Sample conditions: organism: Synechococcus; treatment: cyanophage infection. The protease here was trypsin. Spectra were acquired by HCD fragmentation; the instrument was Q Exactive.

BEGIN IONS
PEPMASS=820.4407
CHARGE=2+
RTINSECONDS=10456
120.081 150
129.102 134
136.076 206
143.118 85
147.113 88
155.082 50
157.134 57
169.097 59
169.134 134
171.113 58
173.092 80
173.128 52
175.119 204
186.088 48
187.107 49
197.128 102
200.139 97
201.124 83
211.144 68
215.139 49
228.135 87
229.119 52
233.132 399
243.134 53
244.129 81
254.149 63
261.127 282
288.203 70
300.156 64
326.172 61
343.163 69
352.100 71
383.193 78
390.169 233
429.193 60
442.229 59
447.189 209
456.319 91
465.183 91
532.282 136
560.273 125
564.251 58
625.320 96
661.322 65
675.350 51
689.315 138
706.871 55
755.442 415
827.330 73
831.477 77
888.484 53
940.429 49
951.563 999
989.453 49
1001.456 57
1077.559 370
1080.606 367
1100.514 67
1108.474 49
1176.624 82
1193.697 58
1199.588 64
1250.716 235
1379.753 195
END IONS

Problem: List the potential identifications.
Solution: M(+15.99)IEGLEPVPLQELR
How sure: firm
Other contenders: n/a

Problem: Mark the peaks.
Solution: 951.56 y8 | 755.44 y6 | 233.13 a2 | 1077.56 b10-H2O | 1080.61 y9 | 261.13 b2 | 1250.72 y11 | 390.17 b3 | 447.19 b4 | 175.12 y1 | 1379.75 y12 | 689.32 b6 | 532.28 a5 | 560.27 b5 | 197.13 b2-CH4SO | 625.32 b6-CH4SO | 143.12 internal GL-CO | 383.19 b4-CH4SO | 288.20 y2 | 211.14 internal PL | 661.32 a6 | 300.16 internal IEG | 326.17 b3-CH4SO | 1193.70 y10 | 171.11 internal GL | 243.13 internal IE | 215.14 internal IE-CO
Likely also present: DLNVVVSELEAC(+57.02)HR [z=2] - 229.12 b2 | 343.16 b3 | 442.23 b4 | 1100.51 y9 | 1199.59 y10